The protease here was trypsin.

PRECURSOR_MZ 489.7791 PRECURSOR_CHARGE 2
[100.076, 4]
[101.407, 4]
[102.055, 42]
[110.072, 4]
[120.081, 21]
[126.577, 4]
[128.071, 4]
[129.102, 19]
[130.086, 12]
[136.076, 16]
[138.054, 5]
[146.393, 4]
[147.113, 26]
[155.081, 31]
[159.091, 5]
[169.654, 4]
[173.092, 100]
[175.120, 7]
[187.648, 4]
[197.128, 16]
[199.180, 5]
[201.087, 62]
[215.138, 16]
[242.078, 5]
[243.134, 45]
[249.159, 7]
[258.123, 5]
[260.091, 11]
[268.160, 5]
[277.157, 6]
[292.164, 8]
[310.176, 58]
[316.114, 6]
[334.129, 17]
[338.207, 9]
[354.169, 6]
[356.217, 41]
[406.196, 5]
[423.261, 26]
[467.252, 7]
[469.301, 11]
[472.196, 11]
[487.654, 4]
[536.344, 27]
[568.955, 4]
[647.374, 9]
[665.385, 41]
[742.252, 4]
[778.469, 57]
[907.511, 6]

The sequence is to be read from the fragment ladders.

The 2+ precursor ion, m/z 489.7791, has neutral mass 977.544 Da.

y series, C-terminal end first, starting from the mass of water plus a proton (19.018):
y1 147.113: +128.095 = K
y2 310.176: +163.063 = Y
y3 423.261: +113.085 = L/I
y4 536.344: +113.083 = L/I
y5 665.385: +129.041 = E
y6 778.469: +113.084 = L/I
y7 907.511: +129.042 = E
Last y -> MH+ (whole peptide): 71.04 = A

The matching sequence is AEIELLYK, which has a calculated mass of 977.543 Da. The ladders do not distinguish L from I.

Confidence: secure, 99%
Fragment annotation:
147.113	y1+
310.176	y2+
423.261	y3+
536.344	y4+
665.385	y5+
778.469	y6+
907.511	y7+
201.087	b2+
129.102	y1-H2O+
130.086	y1-NH3+
292.164	y2-H2O+
647.374	y5-H2O+
173.092	a2+
215.138	int(EI-CO)
243.134	int(EI)
249.159	int(LY-CO)
277.157	int(LY)
338.207	int(IEL-H2O)
356.217	int(IEL)
469.301	int(IELL)
102.055	imm E
136.076	imm Y